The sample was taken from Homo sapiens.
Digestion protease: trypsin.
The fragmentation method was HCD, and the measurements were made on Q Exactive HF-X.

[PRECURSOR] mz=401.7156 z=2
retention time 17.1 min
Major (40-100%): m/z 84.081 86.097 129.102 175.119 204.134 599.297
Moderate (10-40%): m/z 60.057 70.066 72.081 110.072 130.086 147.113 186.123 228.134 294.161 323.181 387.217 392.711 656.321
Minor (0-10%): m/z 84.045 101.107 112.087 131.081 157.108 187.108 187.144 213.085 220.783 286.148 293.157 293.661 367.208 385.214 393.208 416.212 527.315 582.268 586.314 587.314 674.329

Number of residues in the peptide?
Its length is 7 residues.

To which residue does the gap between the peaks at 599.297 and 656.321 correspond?
The step is 57.024; glycine (G) has residue mass 57.021 and matches it.

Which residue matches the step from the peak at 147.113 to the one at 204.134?
The gap amounts to 57.021; the matching residue is glycine (G) at residue mass 57.021.

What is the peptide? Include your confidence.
{"RVMPDGK": "95%"}

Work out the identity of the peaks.
70.066 is imm P; 72.081 is imm V; 84.081 is imm K-NH3; 101.107 is imm K; 112.087 is imm R-NH3; 129.102 is y1-H2O; 130.086 is y1-NH3; 147.113 is y1; 186.123 is y2-H2O; 187.108 is y2-NH3; 204.134 is y2; 213.085 is internal-PD; 387.217 is b3; 392.711 is precursor-H2O++; 416.212 is y4; 582.268 is b5-NH3; 599.297 is b5; 656.321 is b6

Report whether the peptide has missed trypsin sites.
The peptide has 1, after R1.